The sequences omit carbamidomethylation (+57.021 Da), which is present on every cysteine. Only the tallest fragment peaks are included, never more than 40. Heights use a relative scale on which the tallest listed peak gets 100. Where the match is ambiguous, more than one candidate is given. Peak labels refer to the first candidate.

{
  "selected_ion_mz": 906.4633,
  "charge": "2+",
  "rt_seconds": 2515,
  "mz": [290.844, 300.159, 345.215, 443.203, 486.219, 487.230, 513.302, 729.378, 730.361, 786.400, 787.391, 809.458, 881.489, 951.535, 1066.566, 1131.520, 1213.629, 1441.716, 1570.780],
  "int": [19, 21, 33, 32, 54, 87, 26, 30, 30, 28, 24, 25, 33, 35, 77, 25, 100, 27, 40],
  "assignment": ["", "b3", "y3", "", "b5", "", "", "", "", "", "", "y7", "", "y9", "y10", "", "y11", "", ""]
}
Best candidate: IEGADLFDAAFFGITPK (99%)
Formula: C86H126N18O25
Theoretical neutral mass: 1810.9142 Da
Error: -1.2 ppm
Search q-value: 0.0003
Taxon: Myxococcus xanthus
Measured neutral mass: 1810.912 Da
Peptide ends: one end was not made by the enzyme
Order not fixed by the main ion series: I1-G3, A4-D5, F11-I14, T15-K17

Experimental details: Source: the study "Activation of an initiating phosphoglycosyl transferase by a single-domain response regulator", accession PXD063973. The material is from Myxococcus xanthus DK 1622. Sample details: strain: DK1622 background; material: cells. Enzyme: trypsin. Instrument = Orbitrap Exploris 480; fragmentation = HCD.